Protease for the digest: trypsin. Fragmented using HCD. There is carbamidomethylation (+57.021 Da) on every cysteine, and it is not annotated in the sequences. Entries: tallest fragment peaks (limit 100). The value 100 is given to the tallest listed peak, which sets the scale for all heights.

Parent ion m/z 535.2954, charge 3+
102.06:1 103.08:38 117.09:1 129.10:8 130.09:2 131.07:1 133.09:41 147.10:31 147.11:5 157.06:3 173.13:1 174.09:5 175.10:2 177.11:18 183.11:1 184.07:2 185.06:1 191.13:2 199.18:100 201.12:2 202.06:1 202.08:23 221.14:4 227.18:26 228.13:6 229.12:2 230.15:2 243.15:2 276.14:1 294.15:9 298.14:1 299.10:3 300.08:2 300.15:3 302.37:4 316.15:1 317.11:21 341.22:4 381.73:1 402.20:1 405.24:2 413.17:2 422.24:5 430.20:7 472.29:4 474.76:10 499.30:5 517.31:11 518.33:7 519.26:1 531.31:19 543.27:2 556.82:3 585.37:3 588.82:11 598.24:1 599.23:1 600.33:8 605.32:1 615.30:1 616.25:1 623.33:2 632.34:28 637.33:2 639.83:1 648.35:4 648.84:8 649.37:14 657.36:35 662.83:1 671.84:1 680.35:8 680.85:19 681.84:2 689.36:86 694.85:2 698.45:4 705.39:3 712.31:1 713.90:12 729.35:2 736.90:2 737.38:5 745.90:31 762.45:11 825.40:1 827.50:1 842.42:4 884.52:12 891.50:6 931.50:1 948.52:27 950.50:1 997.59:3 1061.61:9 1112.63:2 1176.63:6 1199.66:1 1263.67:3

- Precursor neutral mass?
  First m/z − 1.00728, then × 3: 1602.864 Da.

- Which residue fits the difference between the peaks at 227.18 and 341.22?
  Gap: 114.04 | Match: asparagine (N) | Residue mass: 114.04

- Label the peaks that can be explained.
  y1 = 147.11 | y2 = 294.15 | y3 = 422.24 | y5 = 649.37 | y6 = 762.45 | y6^2 = 381.73 | y7 = 891.50 | y8 = 948.52 | y8^2 = 474.76 | y9 = 1061.61 | y9^2 = 531.31 | y10 = 1176.63 | y10^2 = 588.82 | y11 = 1263.67 | y11^2 = 632.34 | y12^2 = 689.36 | y13^2 = 745.90 | b2 = 227.18 | b3 = 341.22 | b8 = 842.42 | y1-H2O = 129.10 | y1-NH3 = 130.09 | y2-CH4SO = 230.15 | y2-H2O = 276.14 | y4-CH4SO = 472.29 | y4-NH3 = 519.26 | y5-CH4SO = 585.37 | y6-CH4SO = 698.45 | y7-CH4SO = 827.50 | y8-CH4SO = 884.52 | y8-NH3 = 931.50 | y9-CH4SO^2 = 499.30 | y10-CH4SO = 1112.63 | y10-CH4SO^2 = 556.82 | y11-CH4SO = 1199.66 | y11-CH4SO^2 = 600.33 | y11-H2O^2 = 623.33 | y12-CH4SO^2 = 657.36 | y12-H2O^2 = 680.35 | y12-NH3^2 = 680.85 | y13-CH4SO^2 = 713.90 | y13-H2O^2 = 736.90 | y13-NH3^2 = 737.38 | b8-NH3 = 825.40 | a2 = 199.18 | int NS-CO = 174.09 | int NS-H2O = 184.07 | int DL-CO = 201.12 | int NS = 202.08 | int LN = 228.13 | int DL = 229.12 | int NK = 243.15 | int SDL-H2O = 298.14 | int NSD-H2O = 299.10 | int LGE = 300.15 | int SDL = 316.15 | int NSD = 317.11 | int LNSD = 430.20 | imm. E = 102.06

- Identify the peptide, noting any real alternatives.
  LLNSDLGELINKM(+15.99)K (confidence 99%)

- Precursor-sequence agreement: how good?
  Error in ppm: -0.5 (calculated m/z 535.2956).

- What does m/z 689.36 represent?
  Ion y12^2 is the peak at m/z 689.36: the last 12 residues (NSDLGELINKMK), charge 2+.